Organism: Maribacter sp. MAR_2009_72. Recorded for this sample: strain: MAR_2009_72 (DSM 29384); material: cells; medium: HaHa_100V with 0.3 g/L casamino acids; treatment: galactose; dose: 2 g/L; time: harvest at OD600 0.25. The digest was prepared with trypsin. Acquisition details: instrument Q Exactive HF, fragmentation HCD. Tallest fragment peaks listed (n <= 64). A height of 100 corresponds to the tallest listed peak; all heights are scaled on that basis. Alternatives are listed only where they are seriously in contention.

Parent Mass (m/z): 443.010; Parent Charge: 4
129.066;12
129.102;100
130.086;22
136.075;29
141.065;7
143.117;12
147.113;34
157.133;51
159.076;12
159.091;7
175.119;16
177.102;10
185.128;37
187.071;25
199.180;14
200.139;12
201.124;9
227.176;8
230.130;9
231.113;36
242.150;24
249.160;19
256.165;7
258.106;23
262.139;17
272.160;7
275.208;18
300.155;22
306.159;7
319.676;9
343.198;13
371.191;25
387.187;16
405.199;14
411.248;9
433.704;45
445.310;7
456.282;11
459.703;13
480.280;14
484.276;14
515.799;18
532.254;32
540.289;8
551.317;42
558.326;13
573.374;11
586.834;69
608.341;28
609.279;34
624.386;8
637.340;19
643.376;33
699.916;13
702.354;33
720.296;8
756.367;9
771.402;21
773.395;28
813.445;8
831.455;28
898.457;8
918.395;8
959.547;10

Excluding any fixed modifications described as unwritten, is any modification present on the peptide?
The answer is no.

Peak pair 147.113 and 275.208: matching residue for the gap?
Gap: 128.095 | Match: lysine (K) | Residue mass: 128.095

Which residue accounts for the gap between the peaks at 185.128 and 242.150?
The difference is 57.022, which corresponds to glycine (G), residue mass 57.021.

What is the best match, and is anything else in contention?
LAGEILAAAKEEGAAVKK
ID confidence: 0.99

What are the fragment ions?
129.102  y1-H2O
586.834  y12++
157.133  a2
551.317  y11++
185.128  b2
147.113  y1
643.376  y13++
831.455  y8
371.191  b4
242.150  b3
258.106  AGE internal
300.155  GEI internal
130.086  y1-NH3
275.208  y2
515.799  y10++
387.187  KEE internal
484.276  b5
480.280  y9++
699.916  y14++
343.198  y7-NH3++
573.374  y6
456.282  a5
959.547  y9
813.445  y8-H2O
256.165  LAA internal
445.310  y4

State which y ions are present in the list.
y1, y2, y4, y6, y8, y9, y10, y11, y12, y13 and y14.

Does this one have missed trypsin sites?
No cut occurred after K10 and K17, so the count is 2.

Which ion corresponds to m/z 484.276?
The identity of the m/z 484.276 peak is b5: the first 5 residues (LAGEI), charge 1+.